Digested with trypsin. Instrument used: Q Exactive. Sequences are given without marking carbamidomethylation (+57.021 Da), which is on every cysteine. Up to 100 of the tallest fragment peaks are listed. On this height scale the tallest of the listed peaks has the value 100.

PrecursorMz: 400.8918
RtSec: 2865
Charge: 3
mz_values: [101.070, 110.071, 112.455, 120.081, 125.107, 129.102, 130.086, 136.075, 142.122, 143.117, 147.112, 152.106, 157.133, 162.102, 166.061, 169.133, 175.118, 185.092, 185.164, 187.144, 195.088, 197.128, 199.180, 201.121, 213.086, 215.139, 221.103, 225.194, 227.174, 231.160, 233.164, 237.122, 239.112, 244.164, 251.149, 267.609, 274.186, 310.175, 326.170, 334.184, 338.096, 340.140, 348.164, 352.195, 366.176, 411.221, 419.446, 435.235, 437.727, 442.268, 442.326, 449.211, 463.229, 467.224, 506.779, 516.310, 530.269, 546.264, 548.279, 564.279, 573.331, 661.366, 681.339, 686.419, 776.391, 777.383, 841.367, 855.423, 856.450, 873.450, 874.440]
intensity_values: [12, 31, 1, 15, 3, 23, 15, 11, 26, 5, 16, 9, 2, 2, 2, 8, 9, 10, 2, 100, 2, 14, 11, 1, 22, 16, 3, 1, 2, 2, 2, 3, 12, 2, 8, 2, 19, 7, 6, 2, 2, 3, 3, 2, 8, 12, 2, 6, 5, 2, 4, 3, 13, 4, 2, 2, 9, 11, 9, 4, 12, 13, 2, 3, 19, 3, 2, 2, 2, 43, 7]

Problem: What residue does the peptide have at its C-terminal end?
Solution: Lysine, symbol K.

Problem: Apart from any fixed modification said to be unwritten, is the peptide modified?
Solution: No, none to report.

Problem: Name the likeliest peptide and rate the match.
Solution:
1) LTIPDIHTYK	secure

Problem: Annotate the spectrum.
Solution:
- y1 +K, 147.11
- y2 +Y, 310.18
- y3 +T, 411.22
- y4 +H, 548.28
- y5 +I, 661.37
- y6 +D, 776.39
- y7 +P, 873.45
- b2 +LT, 215.14
- y1-H2O, 129.10
- y1-NH3, 130.09
- y4-H2O, 530.27
- b2-H2O, 197.13
- a2, 187.14
- int. PD-CO, 185.09
- int. PD, 213.09
- int. HT-H2O, 221.10
- int. HT, 239.11
- int. IH, 251.15
- int. IPD, 326.17
- int. IHT-H2O, 334.18
- int. IHT, 352.20
- int. DIH, 366.18
- int. PDIH, 463.23
- int. DIHT, 467.22
- int. PDIHT, 564.28
- Imm-H, 110.07
- Imm-Y, 136.08

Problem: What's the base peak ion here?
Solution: The ion a2 accounts for m/z 187.144: the first 2 residues (LT), charge 1+, minus CO.

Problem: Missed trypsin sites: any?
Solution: No missed sites.